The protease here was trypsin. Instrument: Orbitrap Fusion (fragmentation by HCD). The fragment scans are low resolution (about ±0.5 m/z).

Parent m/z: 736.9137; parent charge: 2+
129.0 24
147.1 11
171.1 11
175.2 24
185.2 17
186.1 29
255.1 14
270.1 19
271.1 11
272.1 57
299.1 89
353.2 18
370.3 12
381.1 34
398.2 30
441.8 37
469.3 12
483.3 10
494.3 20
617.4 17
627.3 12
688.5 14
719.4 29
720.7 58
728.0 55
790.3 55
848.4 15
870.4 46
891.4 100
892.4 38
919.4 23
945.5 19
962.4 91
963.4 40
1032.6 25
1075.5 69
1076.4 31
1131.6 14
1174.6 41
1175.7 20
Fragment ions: {"y1": 175.2, "y8": 790.3, "y9": 891.4, "y10": 962.4, "y11": 1075.5, "y12": 1174.6, "b2": 186.1, "b3": 299.1, "b4": 398.2, "b4-NH3": 381.1, "b5-NH3": 494.3, "a4": 370.3, "a5": 483.3, "p-H2O²⁺": 728.0, "y9 iso1": 892.4, "y10 iso1": 963.4, "y11 iso1": 1076.4, "y12 iso1": 1175.7}
Top hit: QGIVLATGGGSVK(+43.01)SR (prob. 0.80)
Observed mass: 1471.813 Da